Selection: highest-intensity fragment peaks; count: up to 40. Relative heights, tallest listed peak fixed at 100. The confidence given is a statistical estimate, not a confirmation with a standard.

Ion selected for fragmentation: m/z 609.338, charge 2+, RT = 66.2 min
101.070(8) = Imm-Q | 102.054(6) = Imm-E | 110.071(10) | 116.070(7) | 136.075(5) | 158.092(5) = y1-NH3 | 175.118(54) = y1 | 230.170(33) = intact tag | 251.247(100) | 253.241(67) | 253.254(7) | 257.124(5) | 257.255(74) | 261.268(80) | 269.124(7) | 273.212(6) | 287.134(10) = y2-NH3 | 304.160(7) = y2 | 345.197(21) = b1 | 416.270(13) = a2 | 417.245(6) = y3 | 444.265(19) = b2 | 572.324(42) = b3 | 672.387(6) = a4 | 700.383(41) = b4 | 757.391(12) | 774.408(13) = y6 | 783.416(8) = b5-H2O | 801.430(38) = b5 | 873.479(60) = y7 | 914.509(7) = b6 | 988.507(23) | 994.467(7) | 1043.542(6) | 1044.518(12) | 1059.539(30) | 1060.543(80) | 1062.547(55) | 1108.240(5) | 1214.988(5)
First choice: (+229.16)-DVQQTLER (confidence 0.99)
Modified residues: a TMT 6/10/11-plex tag on the N-terminus; Chemical formula: C48[13C]4H89N14[15N]O18; Share of listed intensity explained: 40%; Bonds covered: 7 of 7; Protein match: Uncharacterized protein (MGAL_10B004440, A0A8B6GZH6); Residues: 297-304; Organism: Mytilus galloprovincialis; Neutral mass: 1216.661 Da; Order not shown by the fragments: none

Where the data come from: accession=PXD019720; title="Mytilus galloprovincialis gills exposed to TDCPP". In terms of species, the sample is from Mytilus galloprovincialis. Conditions of this sample: run type: fraction series; material: gills; mixed conditions: control, solvent control (acetone) and TDCPP 10 µg/L at 7 and 28 days; extract: high pH reversed-phase peptide fraction; fraction: fraction 1. Peptides were produced with trypsin as the protease. Run on LTQ Orbitrap Elite.